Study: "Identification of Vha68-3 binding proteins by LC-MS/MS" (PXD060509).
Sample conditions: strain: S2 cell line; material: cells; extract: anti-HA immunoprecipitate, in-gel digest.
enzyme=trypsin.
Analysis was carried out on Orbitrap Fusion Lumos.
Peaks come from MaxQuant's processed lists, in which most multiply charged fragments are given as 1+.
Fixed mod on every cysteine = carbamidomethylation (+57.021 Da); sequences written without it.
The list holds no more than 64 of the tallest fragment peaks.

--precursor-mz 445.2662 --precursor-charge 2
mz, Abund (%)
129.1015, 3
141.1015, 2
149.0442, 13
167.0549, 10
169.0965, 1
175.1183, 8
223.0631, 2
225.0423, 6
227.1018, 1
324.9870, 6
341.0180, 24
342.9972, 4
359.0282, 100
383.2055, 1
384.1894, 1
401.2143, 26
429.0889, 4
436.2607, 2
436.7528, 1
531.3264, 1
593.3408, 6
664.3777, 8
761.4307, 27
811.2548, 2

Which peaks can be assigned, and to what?
175.1183 is y1, 436.2607 is precursor-H2O^2, 436.7528 is precursor-NH3^2, 593.3408 is y5, 664.3777 is y6, 761.4307 is y7

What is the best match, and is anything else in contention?
KPASAFLR
Confidence: very strong
Other possibilities: none

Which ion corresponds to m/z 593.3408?
For m/z 593.3408, the assignment is y5: the last 5 residues (SAFLR), charge 1+.

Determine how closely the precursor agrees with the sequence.
Calculated m/z 445.2663 implies an error of -0.3 ppm.